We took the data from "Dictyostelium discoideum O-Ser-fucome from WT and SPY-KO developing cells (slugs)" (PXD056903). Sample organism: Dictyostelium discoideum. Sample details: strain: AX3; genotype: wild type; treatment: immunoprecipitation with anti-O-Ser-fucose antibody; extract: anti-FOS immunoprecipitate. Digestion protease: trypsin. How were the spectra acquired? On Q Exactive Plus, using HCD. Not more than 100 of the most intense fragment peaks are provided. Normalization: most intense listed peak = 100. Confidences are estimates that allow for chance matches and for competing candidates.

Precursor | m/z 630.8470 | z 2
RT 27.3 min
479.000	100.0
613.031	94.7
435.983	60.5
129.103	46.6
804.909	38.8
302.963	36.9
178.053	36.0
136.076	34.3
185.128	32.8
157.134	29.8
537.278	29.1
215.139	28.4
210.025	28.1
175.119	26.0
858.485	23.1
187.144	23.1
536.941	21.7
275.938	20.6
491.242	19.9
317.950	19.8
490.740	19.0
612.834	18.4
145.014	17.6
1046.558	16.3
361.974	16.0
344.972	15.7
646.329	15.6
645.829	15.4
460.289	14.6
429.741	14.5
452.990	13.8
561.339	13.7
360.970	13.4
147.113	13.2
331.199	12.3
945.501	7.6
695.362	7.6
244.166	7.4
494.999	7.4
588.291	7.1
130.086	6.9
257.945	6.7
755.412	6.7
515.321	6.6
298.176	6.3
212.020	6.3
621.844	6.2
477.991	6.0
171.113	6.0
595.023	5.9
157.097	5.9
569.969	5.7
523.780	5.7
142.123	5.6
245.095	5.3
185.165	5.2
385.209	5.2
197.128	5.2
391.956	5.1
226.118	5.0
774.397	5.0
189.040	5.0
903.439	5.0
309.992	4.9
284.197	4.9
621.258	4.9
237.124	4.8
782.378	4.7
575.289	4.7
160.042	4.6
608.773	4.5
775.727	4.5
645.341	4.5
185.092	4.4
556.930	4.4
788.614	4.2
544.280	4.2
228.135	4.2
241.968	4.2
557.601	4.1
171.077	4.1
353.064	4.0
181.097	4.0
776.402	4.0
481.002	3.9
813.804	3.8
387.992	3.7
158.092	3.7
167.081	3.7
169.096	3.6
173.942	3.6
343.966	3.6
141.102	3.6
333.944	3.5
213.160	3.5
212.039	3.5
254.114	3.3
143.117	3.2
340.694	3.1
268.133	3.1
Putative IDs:
- ITTSPM[Oxidation]VIASPK | 90%
Theoretical neutral mass: 1259.6795 Da
Mass error: -0.1 ppm
Matched intensity: 18%
Cleavages seen: 7 of 11
Labelled peaks: 129.103 [y_1-H2O], 130.086 [y_1-NH3], 147.113 [y_1], 187.144 [a_2], 197.128 [b_2-H2O], 215.139 [b_2], 244.166 [y_2], 298.176 [b_3-H2O], 331.199 [y_3], 385.209 [b_4-H2O], 429.741 [y_8(2+)], 515.321 [y_5], 523.780 [y_10(2+)], 621.844 [parent-H2O(2+)], 858.485 [y_8], 945.501 [y_9], 1046.558 [y_10]